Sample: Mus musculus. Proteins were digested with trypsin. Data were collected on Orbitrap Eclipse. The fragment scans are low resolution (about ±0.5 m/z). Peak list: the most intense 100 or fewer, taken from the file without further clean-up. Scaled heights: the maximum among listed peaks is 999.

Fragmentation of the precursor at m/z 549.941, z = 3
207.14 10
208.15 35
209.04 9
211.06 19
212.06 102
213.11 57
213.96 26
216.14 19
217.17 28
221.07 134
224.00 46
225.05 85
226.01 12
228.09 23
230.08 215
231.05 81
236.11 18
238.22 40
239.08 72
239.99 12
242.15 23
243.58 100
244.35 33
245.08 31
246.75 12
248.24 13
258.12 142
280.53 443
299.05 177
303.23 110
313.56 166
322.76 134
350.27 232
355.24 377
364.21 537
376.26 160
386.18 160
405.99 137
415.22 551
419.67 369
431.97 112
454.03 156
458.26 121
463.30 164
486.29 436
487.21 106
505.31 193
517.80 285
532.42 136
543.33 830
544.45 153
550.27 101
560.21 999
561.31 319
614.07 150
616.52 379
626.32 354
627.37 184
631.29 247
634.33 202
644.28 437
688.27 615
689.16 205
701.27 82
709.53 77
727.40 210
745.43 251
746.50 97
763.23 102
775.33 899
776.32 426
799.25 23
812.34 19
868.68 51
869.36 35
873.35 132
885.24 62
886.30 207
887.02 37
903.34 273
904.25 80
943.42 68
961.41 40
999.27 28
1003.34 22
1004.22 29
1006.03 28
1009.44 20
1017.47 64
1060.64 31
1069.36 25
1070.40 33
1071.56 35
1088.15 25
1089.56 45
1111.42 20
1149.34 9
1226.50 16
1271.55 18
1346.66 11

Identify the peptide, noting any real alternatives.
(tmt)-GQAGTTQSGAPC(cam)QR, probability 99%

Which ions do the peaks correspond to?
y4 560.21
y7 775.33
b4 543.33
y6 688.27
b2 415.22
y4 2+ 280.53
b5 644.28
b3 486.29
y7 iso1 776.32
b5-H2O 626.32
y4 iso1 561.31
y8 903.34
b6 745.43
y5 631.29
b6-H2O 727.40
y6 iso1 689.16
b5-H2O iso1 627.37
y3 463.30
b4 iso1 544.45
b5 2+ 322.76
b7 873.35
a3 458.26
y2 303.23
b3 iso1 487.21
b6 iso1 746.50
y8 iso1 904.25
b8-NH3 943.42
b9 1017.47
b10-NH3 1071.56

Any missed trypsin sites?
Zero.

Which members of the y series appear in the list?
y2, y3, y4, y5, y6, y7 and y8.

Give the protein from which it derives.
Coagulation factor XII (F12, Q80YC5), residues 227 to 240.